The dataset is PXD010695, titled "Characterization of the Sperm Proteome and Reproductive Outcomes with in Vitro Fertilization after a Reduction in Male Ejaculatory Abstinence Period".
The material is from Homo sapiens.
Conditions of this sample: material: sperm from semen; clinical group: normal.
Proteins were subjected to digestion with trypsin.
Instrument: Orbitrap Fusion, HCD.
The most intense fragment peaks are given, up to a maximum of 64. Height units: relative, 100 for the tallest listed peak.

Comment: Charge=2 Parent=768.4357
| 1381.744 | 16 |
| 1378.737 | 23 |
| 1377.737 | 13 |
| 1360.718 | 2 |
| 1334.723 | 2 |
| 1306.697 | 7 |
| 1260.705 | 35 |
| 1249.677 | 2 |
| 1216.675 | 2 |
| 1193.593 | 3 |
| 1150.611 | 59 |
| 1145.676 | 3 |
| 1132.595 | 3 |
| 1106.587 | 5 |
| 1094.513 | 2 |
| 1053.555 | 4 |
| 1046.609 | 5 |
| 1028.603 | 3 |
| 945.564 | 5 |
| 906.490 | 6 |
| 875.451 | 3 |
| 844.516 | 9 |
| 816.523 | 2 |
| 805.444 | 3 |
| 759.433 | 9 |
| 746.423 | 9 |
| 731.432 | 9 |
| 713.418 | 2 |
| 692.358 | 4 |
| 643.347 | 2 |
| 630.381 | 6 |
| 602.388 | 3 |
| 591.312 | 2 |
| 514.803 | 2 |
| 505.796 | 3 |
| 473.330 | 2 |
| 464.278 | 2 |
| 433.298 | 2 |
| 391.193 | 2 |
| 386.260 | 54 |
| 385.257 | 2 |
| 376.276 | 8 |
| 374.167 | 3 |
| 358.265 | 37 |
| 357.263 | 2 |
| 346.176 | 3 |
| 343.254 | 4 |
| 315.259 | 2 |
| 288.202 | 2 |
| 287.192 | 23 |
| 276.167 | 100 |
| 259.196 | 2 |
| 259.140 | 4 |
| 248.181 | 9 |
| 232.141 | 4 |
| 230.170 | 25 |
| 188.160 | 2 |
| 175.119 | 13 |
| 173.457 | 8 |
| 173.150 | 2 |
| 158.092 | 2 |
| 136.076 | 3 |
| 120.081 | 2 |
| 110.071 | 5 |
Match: [TMT6plex]-GVPFTLTTVDTR (prob. 0.99)
PTMs: a TMT 6/10/11-plex tag on the N-terminus; Elemental formula: C66[13C]4H115N16[15N]O21; Theoretical neutral mass: 1534.8558 Da; Bond coverage: 11 of 11; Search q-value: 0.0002; Protein: Chloride intracellular channel protein 3 (CLIC3, O95833); Protein's organism: Homo sapiens; Observed mass: 1534.857 Da
Identified fragments:
  175.119 y1
  276.167 y2
  391.193 y3
  591.312 y5
  692.358 y6
  805.444 y7
  906.490 y8
  1053.555 y9
  1150.611 y10
  1249.677 y11
  287.192 b1
  386.260 b2
  630.381 b4
  731.432 b5
  844.516 b6
  945.564 b7
  1046.609 b8
  1145.676 b9
  1260.705 b10
  158.092 y1-17
  259.140 y2-17
  374.167 y3-17
  1132.595 y10-18
  713.418 b5-18
  1028.603 b8-18
  259.196 a1
  358.265 a2
  602.388 a4
  816.523 a6
  759.433 precursor-18^2+
  346.176 int PFT
  120.081 Imm-F
  230.170 intact tag